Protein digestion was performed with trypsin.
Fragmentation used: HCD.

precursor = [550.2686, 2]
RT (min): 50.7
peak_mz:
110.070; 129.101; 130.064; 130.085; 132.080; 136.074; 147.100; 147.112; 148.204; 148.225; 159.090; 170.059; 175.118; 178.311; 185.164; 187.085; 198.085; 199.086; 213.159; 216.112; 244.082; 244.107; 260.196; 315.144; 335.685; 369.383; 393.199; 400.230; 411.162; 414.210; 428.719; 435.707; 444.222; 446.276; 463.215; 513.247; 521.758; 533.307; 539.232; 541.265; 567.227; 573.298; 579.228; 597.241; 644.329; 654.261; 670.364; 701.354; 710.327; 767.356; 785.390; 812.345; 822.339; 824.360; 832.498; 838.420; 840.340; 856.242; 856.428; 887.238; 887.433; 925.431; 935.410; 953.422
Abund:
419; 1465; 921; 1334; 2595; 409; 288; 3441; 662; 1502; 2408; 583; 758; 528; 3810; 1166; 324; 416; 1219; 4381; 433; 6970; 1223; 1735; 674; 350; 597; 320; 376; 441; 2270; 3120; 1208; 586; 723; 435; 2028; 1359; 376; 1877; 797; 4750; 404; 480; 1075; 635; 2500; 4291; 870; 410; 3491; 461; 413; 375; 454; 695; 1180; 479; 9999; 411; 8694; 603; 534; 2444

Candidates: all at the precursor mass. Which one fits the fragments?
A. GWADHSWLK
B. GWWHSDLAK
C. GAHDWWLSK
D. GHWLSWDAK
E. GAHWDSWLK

Answer: A
Matches among the b and y ions: 17 for A, 8 for B, 5 for C, 4 for D and 9 for E.

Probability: 99%
Identified fragments:
856.428  y7
244.107  b2
216.112  a2
785.390  y6
147.112  y1
670.364  y5
953.422  b8
159.090  imm(W)
428.719  y7++
521.758  y8++
541.265  precursor-H2O++
315.144  b3
129.101  y1-H2O
533.307  y4
130.085  y1-NH3
260.196  y2
840.340  b7
567.227  b5
838.420  y7-H2O
335.685  y5++
654.261  b6
925.431  a8
393.199  y6++
446.276  y3
935.410  b8-H2O
812.345  a7
513.247  y8-NH3++
110.070  imm(H)
411.162  internal ADHS
539.232  a5
Probably co-isolated: IVWGAPSVDR (2+, m/z 550.30): y1 175.118, b2 213.159, y5 573.298, y6 644.329, y7 701.354, y8 887.433